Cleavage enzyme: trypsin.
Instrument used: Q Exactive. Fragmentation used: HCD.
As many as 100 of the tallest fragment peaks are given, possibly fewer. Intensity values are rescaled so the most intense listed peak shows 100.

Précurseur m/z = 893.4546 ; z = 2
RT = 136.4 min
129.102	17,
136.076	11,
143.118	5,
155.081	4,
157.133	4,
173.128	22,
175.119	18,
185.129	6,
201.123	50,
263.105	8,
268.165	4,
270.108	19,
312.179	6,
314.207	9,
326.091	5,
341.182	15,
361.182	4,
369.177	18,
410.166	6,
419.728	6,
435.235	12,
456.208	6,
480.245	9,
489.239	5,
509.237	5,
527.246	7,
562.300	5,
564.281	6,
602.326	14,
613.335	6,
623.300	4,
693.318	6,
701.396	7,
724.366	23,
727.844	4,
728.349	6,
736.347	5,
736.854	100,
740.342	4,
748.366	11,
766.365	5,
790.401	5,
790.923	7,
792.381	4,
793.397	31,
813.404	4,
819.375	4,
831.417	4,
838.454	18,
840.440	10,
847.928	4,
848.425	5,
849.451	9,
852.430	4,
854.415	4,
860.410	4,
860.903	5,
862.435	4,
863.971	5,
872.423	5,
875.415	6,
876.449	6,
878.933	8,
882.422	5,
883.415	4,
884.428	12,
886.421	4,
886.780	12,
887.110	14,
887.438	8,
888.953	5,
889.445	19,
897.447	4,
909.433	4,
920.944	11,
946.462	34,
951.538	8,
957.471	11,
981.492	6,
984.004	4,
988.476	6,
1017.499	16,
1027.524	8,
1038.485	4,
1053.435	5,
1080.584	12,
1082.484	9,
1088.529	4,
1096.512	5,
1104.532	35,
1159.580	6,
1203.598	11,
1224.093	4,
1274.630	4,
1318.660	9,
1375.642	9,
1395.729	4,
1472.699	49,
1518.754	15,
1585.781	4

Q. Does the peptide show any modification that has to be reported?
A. Negative.

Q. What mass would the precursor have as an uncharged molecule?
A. Applying (m/z − 1.00728) × 2 yields 1784.895 Da.

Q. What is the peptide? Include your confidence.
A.
1. TVLPGDVSAGPVEEPYR	0.99

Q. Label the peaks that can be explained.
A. 136.076 = imm Y, 155.081 = internal-PG, 173.128 = a2+, 175.119 = y1+, 201.123 = b2+, 268.165 = internal-LPG, 270.108 = internal-PGD, 314.207 = b3+, 369.177 = internal-PGDV, 435.235 = y3+, 456.208 = internal-PGDVS, 527.246 = internal-PGDVSA, 564.281 = y4+, 693.318 = y5+, 727.844 = y14-H2O++, 728.349 = y14-H2O++ iso1, 736.854 = y14++, 792.381 = y6+, 793.397 = y15++, 840.440 = b9+, 872.423 = y7-NH3+, 889.445 = y7+, 946.462 = y8+, 1017.499 = y9+, 1104.532 = y10+, 1203.598 = y11+, 1375.642 = y13+, 1472.699 = y14+, 1585.781 = y15+

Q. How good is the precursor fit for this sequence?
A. Error in ppm: +0.1 (calculated m/z 893.4545).

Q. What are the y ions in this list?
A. y1, y3, y4, y5, y6, y7, y8, y9, y10, y11, y13, y14 and y15.